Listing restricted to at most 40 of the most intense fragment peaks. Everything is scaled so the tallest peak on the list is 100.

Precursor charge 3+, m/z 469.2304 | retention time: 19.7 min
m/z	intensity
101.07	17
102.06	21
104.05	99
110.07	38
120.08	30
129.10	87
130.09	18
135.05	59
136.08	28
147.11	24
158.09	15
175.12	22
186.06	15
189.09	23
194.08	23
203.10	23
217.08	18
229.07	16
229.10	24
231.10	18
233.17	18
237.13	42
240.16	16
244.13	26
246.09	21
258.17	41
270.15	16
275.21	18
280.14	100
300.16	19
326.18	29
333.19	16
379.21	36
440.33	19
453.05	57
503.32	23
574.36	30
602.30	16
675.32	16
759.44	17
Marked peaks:
102.06  Imm-E
104.05  Imm-M
129.10  y1-H2O
130.09  y1-NH3
147.11  y1
229.07  b2-NH3
246.09  b2
275.21  y2
300.16  internal ADL
503.32  y4
574.36  y5
759.44  y7
Call: MNNASENAADLKK (high, 99%)
Monoisotopic mass: 1404.6667 Da
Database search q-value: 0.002
Observed mass: 1404.669 Da
Termini: one end was not made by the enzyme

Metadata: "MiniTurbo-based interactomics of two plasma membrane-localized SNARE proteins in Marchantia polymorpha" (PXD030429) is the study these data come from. Organism(s): Marchantia polymorpha. The peptides come from proteins digested with trypsin. The mass spectrometer used was Q Exactive, with HCD as the fragmentation method.